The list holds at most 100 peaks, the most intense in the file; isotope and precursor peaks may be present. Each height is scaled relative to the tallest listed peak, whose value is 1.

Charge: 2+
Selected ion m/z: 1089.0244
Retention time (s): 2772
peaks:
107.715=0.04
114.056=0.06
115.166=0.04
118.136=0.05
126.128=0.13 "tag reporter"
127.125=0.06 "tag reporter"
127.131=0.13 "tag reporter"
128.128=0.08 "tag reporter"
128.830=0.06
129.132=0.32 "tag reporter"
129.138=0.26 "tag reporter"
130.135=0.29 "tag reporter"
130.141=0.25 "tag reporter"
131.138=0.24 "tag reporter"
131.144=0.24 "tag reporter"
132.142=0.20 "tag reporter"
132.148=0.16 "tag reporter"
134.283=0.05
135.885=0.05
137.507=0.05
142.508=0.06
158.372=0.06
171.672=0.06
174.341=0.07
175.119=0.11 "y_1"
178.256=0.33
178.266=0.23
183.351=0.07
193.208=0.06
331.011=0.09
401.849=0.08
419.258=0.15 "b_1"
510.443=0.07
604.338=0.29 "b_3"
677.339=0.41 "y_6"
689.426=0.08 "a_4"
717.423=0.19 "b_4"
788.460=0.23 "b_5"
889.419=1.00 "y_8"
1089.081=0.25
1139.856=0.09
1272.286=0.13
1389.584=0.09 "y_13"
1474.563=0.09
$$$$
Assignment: [TMTpro]-NANLAPC[Carbamidomethyl]GADPDASWGTR (prob. 90%)
PTMs: a TMTpro tag on the N-terminus and carbamidomethylation on C7
Chemical formula: C85[13C]7H142N26[15N]2O31S
Calculated monoisotopic mass: 2176.0292 Da
Error: +2.3 ppm
Explained intensity: 70%
Bond coverage: 7 of 17
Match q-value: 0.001
Precursor neutral mass: 2176.034 Da
Residues whose order the peaks leave open: A2-N3, P6-D10, P11-D12, A13-T17

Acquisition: The sample originates from Mus musculus. Sample conditions: material: heart. Proteins were proteolysed with trypsin. Run on Orbitrap Fusion Lumos, fragmented with HCD.